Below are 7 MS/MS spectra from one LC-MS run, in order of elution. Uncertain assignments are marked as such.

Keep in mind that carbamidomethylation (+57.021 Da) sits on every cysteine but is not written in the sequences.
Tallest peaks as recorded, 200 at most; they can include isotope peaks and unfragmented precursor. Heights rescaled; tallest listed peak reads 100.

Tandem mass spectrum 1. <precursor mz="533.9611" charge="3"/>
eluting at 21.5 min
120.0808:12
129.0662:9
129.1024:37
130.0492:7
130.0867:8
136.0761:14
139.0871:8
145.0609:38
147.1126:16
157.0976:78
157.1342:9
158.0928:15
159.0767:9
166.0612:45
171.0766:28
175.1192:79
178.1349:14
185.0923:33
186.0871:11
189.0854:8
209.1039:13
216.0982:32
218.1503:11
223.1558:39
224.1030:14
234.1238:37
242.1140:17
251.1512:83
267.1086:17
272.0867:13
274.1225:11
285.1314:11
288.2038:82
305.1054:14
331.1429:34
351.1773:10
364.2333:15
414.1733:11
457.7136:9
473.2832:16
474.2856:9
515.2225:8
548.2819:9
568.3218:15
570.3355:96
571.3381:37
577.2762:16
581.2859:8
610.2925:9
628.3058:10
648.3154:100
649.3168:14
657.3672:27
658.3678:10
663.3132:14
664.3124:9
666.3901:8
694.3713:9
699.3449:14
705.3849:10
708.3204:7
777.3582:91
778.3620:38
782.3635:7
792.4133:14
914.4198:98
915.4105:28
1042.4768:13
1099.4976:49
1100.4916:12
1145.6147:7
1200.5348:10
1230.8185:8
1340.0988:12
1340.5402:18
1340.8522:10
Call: LHLCGLISHGGVHAK picked at isotope +1
Reliability: 0.90
Modifications: only the fixed ones; Monoisotopic mass: 1597.8511 Da; Explained intensity: 14%; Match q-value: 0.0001
Labelled peaks: 129.1024 (y1-H2O) | 130.0867 (y1-NH3) | 147.1126 (y1) | 218.1503 (y2) | 223.1558 (a2) | 251.1512 (b2) | 364.2333 (b3) | 568.3218 (y6) | 581.2859 (b5) | 694.3713 (b6) | 705.3849 (y7) | 792.4133 (y8)

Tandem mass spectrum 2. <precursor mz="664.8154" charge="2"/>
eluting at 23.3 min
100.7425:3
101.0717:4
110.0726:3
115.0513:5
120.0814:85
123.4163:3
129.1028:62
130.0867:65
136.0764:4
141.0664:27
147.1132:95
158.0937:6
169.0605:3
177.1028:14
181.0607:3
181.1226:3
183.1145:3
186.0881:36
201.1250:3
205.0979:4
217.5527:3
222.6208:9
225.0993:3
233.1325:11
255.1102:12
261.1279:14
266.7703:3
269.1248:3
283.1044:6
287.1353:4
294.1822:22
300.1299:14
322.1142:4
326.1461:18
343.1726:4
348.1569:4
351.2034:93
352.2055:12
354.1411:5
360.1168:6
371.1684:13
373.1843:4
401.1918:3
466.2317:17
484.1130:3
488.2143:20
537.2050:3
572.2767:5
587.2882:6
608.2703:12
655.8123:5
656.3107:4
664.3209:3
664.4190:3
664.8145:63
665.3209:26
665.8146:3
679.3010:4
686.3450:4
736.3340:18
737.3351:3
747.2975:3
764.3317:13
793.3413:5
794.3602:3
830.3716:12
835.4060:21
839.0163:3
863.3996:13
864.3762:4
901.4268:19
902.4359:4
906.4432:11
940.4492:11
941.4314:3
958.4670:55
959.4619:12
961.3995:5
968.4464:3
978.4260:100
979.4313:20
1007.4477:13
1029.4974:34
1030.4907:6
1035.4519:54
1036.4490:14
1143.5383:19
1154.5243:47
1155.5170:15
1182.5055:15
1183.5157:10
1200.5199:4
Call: GGANAGSQVVDGFK with a sodium ion in place of a proton (+21.982 Da); the site is not settled
Reliability: 0.90
Labelled peaks: 101.0717 (imm. Q) | 115.0513 (b2) | 120.0814 (imm. F) | 129.1028 (y1-H2O) | 130.0867 (y1-NH3) | 147.1132 (y1) | 158.0937 (a3) | 177.1028 (int. GF-CO) | 186.0881 (b3) | 205.0979 (int. GF) | 283.1044 (b4-NH3) | 294.1822 (y2) | 300.1299 (b4) | 343.1726 (a5) | 351.2034 (y3) | 352.2055 (y3 isotope) | 354.1411 (b5-NH3) | 371.1684 (b5) | 488.2143 (y4) | 572.2767 (y11++) | 587.2882 (y5) | 655.8123 (prec-H2O++) | 656.3107 (prec-H2O++ isotope) | 664.8145 (prec++) | 665.3209 (prec++ isotope) | 686.3450 (y6) | 901.4268 (y8) | 902.4359 (y8 isotope) | 940.4492 (y9-H2O) | 941.4314 (y9-NH3) | 958.4670 (y9) | 959.4619 (y9 isotope) | 961.3995 (b11-NH3) | 978.4260 (b11) | 979.4313 (b11 isotope) | 1007.4477 (a12) | 1029.4974 (y10) | 1035.4519 (b12) | 1036.4490 (b12 isotope) | 1143.5383 (y11) | 1154.5243 (a13) | 1182.5055 (b13) | 1183.5157 (b13 isotope)

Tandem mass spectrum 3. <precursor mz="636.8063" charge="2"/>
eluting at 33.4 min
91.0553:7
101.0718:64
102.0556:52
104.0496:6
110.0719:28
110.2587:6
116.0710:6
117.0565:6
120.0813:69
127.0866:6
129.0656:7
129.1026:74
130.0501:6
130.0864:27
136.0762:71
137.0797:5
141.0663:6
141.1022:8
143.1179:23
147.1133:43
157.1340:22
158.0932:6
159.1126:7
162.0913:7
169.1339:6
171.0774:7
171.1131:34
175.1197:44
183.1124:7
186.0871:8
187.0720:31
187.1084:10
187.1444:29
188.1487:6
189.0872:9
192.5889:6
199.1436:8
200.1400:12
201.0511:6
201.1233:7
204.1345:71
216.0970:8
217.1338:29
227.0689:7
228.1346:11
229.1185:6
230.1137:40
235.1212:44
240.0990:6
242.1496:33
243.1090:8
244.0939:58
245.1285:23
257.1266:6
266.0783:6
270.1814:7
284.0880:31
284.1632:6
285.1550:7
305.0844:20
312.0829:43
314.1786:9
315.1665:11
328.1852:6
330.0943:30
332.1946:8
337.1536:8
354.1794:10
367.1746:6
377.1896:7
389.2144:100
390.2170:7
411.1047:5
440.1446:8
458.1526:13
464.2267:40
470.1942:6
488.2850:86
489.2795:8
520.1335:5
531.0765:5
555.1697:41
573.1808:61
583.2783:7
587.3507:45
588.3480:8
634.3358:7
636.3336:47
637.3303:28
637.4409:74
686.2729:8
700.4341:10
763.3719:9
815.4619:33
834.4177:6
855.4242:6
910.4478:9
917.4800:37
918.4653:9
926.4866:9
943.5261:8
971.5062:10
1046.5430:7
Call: (fo)-DGEQDLVVGQGK
Reliability: 0.85
Modifications: formylation on the N-terminus; Monoisotopic mass: 1271.5994 Da; Precursor error: -1.0 ppm; Explained intensity: 42%; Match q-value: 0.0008
Labelled peaks: 101.0718 (imm. Q) | 102.0556 (imm. E) | 129.1026 (y1-H2O) | 130.0864 (y1-NH3) | 147.1133 (y1) | 187.1084 (y2-NH3) | 201.0511 (b2) | 204.1345 (y2) | 243.1090 (int. GQG) | 285.1550 (int. VGQ) | 312.0829 (b3-H2O) | 315.1665 (y3-NH3) | 328.1852 (int. DLV) | 330.0943 (b3) | 332.1946 (y3) | 389.2144 (y4) | 390.2170 (y4 isotope) | 440.1446 (b4-H2O) | 458.1526 (b4) | 488.2850 (y5) | 555.1697 (b5-H2O) | 573.1808 (b5) | 587.3507 (y6) | 686.2729 (b6) | 700.4341 (y7) | 815.4619 (y8) | 926.4866 (y9-NH3) | 943.5261 (y9)

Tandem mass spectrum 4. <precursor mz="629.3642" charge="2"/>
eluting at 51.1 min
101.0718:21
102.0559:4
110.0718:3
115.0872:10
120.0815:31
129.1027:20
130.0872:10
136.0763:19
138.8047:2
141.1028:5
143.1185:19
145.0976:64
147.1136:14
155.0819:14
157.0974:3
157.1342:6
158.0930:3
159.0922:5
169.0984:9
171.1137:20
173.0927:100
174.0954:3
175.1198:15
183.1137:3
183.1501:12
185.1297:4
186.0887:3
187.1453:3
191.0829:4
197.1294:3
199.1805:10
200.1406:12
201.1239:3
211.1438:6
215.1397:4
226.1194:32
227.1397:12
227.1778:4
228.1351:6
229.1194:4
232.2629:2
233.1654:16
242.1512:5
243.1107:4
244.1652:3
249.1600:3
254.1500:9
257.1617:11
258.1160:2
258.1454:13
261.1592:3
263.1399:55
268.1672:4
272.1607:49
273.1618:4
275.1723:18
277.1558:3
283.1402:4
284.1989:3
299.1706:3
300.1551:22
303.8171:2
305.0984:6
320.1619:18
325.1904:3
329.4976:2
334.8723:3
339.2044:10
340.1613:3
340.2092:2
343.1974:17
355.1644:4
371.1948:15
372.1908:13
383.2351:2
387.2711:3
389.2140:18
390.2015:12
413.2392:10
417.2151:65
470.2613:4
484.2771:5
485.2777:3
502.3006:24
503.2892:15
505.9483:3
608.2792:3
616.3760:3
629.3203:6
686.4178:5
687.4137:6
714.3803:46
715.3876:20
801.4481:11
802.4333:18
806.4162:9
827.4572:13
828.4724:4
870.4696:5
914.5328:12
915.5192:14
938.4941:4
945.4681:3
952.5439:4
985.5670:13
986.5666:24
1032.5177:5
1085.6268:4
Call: TAVALDAILN(deam)QK
Reliability: 0.80
Alternatives: TAVALDAILNQK picked at isotope +1 0.05
The extra dalton could be deamidation or an isotope peak.
Labelled peaks (first sequence): 101.0718 (imm. Q) | 129.1027 (y1-H2O) | 130.0872 (y1-NH3) | 145.0976 (a2) | 147.1136 (y1) | 155.0819 (b2-H2O) | 173.0927 (b2) | 174.0954 (b2 isotope) | 242.1512 (int. AVA) | 244.1652 (a3) | 254.1500 (b3-H2O) | 257.1617 (y2-H2O) | 258.1454 (y2-NH3) | 272.1607 (b3) | 273.1618 (b3 isotope) | 275.1723 (y2) | 284.1989 (int. VAL) | 300.1551 (int. ALD) | 325.1904 (b4-H2O) | 343.1974 (b4) | 371.1948 (int. ALDA) | 372.1908 (y3-H2O) | 390.2015 (y3) | 413.2392 (int. LDAI) | 470.2613 (int. ILN(deam)Q) | 485.2777 (y4-H2O) | 503.2892 (y4) | 616.3760 (y5) | 687.4137 (y6) | 802.4333 (y7) | 915.5192 (y8) | 986.5666 (y9) | 1085.6268 (y10)

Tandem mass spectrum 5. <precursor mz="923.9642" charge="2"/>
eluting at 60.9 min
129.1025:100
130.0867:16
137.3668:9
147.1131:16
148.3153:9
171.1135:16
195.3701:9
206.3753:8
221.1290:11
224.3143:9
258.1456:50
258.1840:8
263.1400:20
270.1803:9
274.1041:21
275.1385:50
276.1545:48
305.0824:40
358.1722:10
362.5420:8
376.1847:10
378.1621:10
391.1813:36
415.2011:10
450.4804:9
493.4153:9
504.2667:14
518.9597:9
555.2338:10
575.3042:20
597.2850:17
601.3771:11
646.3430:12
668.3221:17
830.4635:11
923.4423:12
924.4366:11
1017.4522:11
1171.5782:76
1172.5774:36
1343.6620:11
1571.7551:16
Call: (fo)-FVTGDKPEDLAAAIDEK
Reliability: 0.85
Modifications: formylation on the N-terminus; Monoisotopic mass: 1845.8996 Da; Precursor error: +7.7 ppm; Explained intensity: 70%; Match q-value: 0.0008
Labelled peaks: 129.1025 (y1-H2O) | 130.0867 (y1-NH3) | 147.1131 (y1) | 258.1456 (y2-H2O) | 274.1041 (int. TGD) | 275.1385 (b2) | 276.1545 (y2) | 358.1722 (b3-H2O) | 376.1847 (b3) | 391.1813 (y3) | 415.2011 (b4-H2O) | 504.2667 (y4) | 575.3042 (y5) | 597.2850 (int. PEDLAA) | 646.3430 (y6) | 830.4635 (y8) | 1017.4522 (b9) | 1171.5782 (y11) | 1172.5774 (y11 isotope) | 1343.6620 (b13) | 1571.7551 (b15)

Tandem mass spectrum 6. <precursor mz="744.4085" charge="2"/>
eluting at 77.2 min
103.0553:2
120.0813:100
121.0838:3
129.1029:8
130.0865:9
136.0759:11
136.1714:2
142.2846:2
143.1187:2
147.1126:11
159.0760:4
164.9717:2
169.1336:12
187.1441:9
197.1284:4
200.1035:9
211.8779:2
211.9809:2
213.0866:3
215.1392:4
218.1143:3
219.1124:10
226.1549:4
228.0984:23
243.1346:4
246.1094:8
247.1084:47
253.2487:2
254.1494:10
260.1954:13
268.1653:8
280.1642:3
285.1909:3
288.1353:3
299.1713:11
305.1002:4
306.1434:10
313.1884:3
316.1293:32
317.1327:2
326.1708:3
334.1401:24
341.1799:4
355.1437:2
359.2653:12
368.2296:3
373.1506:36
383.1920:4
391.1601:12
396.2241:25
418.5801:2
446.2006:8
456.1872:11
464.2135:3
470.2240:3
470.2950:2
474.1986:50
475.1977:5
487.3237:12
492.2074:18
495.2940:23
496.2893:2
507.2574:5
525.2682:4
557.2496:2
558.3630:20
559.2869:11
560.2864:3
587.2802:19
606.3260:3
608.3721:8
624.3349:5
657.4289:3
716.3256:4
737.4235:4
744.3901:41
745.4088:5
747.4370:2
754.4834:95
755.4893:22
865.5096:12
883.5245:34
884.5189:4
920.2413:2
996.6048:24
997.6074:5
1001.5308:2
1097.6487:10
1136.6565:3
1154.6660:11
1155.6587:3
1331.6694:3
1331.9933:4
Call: (fo)-AFSGTLEPVAQVLK
Reliability: 0.90
Modifications: formylation on the N-terminus; Monoisotopic mass: 1486.8031 Da; Precursor error: -0.5 ppm; Explained intensity: 80%; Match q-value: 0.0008
Labelled peaks: 120.0813 (imm. F) | 121.0838 (imm. F isotope) | 129.1029 (y1-H2O) | 130.0865 (y1-NH3) | 147.1126 (y1) | 159.0760 (int. GT) | 169.1336 (int. PV-CO) | 187.1441 (int. TL-CO) | 197.1284 (int. PV) | 200.1035 (int. AQ) | 215.1392 (int. TL) | 219.1124 (a2) | 228.0984 (int. SGT-H2O) | 243.1346 (int. LE) | 246.1094 (int. SGT) | 247.1084 (b2) | 260.1954 (y2) | 268.1653 (int. PVA) | 299.1713 (int. VAQ) | 306.1434 (a3) | 316.1293 (b3-H2O) | 317.1327 (b3-H2O isotope) | 326.1708 (int. EPV) | 334.1401 (b3) | 359.2653 (y3) | 373.1506 (b4-H2O) | 391.1601 (b4) | 396.2241 (int. PVAQ) | 464.2135 (a5) | 470.2950 (y4-NH3) | 474.1986 (b5-H2O) | 475.1977 (b5-H2O isotope) | 487.3237 (y4) | 492.2074 (b5) | 495.2940 (int. PVAQV) | 558.3630 (y5) | 587.2802 (b6-H2O) | 608.3721 (int. PVAQVL) | 657.4289 (y6) | 716.3256 (b7-H2O) | 754.4834 (y7) | 755.4893 (y7 isotope) | 865.5096 (y8-H2O) | 883.5245 (y8) | 996.6048 (y9) | 997.6074 (y9 isotope) | 1097.6487 (y10) | 1136.6565 (y11-H2O) | 1154.6660 (y11)

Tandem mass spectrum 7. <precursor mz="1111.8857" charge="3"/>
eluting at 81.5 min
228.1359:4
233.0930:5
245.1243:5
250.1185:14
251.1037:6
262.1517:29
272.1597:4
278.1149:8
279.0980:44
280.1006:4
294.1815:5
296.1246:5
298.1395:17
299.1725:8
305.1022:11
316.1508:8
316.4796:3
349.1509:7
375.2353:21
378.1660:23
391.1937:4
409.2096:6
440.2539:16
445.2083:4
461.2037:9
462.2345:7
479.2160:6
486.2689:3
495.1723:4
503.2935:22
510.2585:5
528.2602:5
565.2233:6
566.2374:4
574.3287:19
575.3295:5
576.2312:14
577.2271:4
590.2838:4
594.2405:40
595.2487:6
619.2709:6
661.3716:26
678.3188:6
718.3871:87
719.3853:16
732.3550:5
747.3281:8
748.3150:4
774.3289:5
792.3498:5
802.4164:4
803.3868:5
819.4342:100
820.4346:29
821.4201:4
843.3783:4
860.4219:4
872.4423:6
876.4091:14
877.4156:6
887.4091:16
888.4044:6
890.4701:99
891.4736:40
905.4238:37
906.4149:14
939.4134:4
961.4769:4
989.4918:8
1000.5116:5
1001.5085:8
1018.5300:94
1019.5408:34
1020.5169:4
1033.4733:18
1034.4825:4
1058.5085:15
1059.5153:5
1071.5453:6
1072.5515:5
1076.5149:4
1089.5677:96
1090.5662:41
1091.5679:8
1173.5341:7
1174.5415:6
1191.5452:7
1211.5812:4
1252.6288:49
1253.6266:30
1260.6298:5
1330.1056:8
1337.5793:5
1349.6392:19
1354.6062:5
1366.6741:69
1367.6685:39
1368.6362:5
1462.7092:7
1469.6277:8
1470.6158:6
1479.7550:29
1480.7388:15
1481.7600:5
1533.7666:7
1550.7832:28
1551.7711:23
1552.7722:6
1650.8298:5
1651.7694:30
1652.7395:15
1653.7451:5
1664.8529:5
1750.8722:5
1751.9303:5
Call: YDVTDPTIQGTYDLSIALNYAQATGSAQLSR picked at isotope +1
Reliability: 0.99
Modifications: none; Monoisotopic mass: 3331.6208 Da; Explained intensity: 82%; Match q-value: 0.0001
Labelled peaks: 228.1359 (int. LN) | 245.1243 (y2-NH3) | 250.1185 (int. NY-CO) | 251.1037 (a2) | 262.1517 (y2) | 272.1597 (int. SIA) | 278.1149 (int. NY) | 279.0980 (b2) | 280.1006 (b2 isotope) | 298.1395 (int. DVT-H2O) | 299.1725 (int. IQG) | 316.1508 (int. DVT) | 349.1509 (int. NYA) | 375.2353 (y3) | 378.1660 (b3) | 440.2539 (int. PTIQ) | 461.2037 (b4-H2O) | 462.2345 (int. ALNY) | 479.2160 (b4) | 486.2689 (y4-NH3) | 503.2935 (y4) | 574.3287 (y5) | 575.3295 (y5 isotope) | 576.2312 (b5-H2O) | 594.2405 (b5) | 595.2487 (b5 isotope) | 661.3716 (y6) | 718.3871 (y7) | 719.3853 (y7 isotope) | 774.3289 (b7-H2O) | 792.3498 (b7) | 802.4164 (y8-NH3) | 819.4342 (y8) | 820.4346 (y8 isotope) | 887.4091 (b8-H2O) | 890.4701 (y9) | 891.4736 (y9 isotope) | 905.4238 (b8) | 1000.5116 (y10-H2O) | 1001.5085 (y10-NH3) | 1018.5300 (y10) | 1019.5408 (y10 isotope) | 1033.4733 (b9) | 1034.4825 (b9 isotope) | 1071.5453 (y20++) | 1089.5677 (y11) | 1090.5662 (y11 isotope) | 1091.5679 (y11 2nd isotope) | 1173.5341 (b11-H2O) | 1174.5415 (b11-H2O isotope) | 1191.5452 (b11) | 1252.6288 (y12) | 1253.6266 (y12 isotope) | 1337.5793 (b12-NH3) | 1349.6392 (y13-NH3) | 1354.6062 (b12) | 1366.6741 (y13) | 1367.6685 (y13 isotope) | 1469.6277 (b13) | 1479.7550 (y14) | 1533.7666 (y15-NH3) | 1550.7832 (y15) | 1651.7694 (b15-H2O) | 1652.7395 (b15-NH3) | 1653.7451 (b15-NH3 isotope)

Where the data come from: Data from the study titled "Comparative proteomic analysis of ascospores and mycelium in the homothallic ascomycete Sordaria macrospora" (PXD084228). The sample analysed here came from Sordaria macrospora. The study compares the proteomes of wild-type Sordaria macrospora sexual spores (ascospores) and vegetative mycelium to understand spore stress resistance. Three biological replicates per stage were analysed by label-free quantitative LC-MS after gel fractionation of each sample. Conditions of this sample: genotype: wild type; medium: SWG medium. Proteolysis was carried out with trypsin. The peptide ions were fragmented by HCD; the mass spectrometer was Q Exactive HF.